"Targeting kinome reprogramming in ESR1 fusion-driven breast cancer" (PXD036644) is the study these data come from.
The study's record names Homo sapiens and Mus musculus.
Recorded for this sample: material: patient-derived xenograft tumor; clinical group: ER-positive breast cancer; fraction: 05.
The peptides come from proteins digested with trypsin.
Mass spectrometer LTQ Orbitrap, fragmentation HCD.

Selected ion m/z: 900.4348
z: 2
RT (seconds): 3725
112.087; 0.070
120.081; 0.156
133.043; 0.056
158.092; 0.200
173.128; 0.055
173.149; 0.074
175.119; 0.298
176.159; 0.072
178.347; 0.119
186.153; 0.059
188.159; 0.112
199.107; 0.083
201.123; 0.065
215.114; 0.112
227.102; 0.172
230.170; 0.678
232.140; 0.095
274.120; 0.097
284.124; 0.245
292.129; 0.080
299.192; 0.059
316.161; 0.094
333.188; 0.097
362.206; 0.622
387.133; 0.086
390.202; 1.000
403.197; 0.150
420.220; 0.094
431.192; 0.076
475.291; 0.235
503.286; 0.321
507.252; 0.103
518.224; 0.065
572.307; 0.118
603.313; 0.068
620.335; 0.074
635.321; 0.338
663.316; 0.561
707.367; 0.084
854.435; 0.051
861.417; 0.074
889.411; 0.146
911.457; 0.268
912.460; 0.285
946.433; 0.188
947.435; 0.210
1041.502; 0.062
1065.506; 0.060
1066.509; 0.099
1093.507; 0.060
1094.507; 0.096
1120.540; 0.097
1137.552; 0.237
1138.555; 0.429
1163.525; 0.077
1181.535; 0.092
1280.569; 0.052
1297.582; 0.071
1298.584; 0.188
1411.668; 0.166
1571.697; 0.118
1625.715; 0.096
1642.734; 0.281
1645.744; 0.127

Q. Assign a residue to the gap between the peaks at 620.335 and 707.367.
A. A gap of 87.032 fits serine (S), residue mass 87.032.

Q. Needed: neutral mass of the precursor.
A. 1798.855 Da; that is (m/z − 1.00728) times 2.

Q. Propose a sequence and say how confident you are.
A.
* (tmt)-C(cam)LC(cam)PEGFSLSSTGR	99%

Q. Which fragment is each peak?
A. y1+ (175.119), y2+ (232.140), y3+ (333.188), y4+ (420.220), y5+ (507.252), y6+ (620.335), y7+ (707.367), y8+ (854.435), y9+ (911.457), y11+ (1137.552), y12+ (1297.582), b1+ (390.202), b2+ (503.286), b3+ (663.316), b5+ (889.411), b6+ (946.433), b7+ (1093.507), y1-NH3+ (158.092), y2-NH3+ (215.114), y3-NH3+ (316.161), y4-NH3+ (403.197), y6-NH3+ (603.313), a1+ (362.206), a2+ (475.291), a3+ (635.321), a5+ (861.417), a7+ (1065.506), internal-SL-CO (173.128), internal-PE-CO (199.107), internal-SL (201.123), internal-PE (227.102), internal-LC(cam) (274.120), internal-PEG (284.124), internal-GFS (292.129), internal-C(cam)PE (387.133), internal-PEGF (431.192), internal-PEGFS (518.224), imm. R-NH3 (112.087), imm. F (120.081), imm. C(cam) (133.043), cleaved tag (230.170), y9+ 13C (912.460), b6+ 13C (947.435)

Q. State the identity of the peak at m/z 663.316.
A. You are looking at b3+ at m/z 663.316, which corresponds to the first 3 residues (CLC), charge 1+.

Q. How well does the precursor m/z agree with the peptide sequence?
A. m/z (calc) = 900.4345; error = +0.3 ppm.

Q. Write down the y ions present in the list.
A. y1, y2, y3, y4, y5, y6, y7, y8, y9, y11 and y12.

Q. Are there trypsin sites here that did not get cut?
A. Count: 0.